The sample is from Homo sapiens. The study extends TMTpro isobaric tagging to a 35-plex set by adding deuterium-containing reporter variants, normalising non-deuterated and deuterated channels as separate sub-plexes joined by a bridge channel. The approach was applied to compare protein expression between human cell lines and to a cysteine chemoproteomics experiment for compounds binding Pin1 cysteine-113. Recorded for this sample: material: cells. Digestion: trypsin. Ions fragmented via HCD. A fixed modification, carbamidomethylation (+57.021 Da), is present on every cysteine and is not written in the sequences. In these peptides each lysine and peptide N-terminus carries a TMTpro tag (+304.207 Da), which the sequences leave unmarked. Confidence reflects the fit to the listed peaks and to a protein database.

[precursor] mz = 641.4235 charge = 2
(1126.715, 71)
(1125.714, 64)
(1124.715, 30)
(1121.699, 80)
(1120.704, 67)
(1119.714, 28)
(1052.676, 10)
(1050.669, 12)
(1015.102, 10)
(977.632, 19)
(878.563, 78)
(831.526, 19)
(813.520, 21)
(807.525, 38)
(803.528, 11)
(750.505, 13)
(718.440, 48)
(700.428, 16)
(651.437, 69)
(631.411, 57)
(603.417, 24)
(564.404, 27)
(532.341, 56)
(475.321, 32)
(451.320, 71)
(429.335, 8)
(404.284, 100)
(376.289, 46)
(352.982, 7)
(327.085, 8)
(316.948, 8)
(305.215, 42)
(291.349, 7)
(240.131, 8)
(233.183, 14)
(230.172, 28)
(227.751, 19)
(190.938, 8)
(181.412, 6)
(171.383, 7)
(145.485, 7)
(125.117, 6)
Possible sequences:
1) VAGVSLK [45%]
2) VAGSVLK [25%]
Two adjacent residues could be the other way round.
Fragment assignments (top candidate): 451.320 (y1), 564.404 (y2), 651.437 (y3), 750.505 (y4), 807.525 (y5), 878.563 (y6), 404.284 (b1), 475.321 (b2), 532.341 (b3), 631.411 (b4), 718.440 (b5), 831.526 (b6), 700.428 (b5-H2O), 813.520 (b6-H2O), 376.289 (a1), 603.417 (a4), 803.528 (a6), 305.215 (cleaved tag)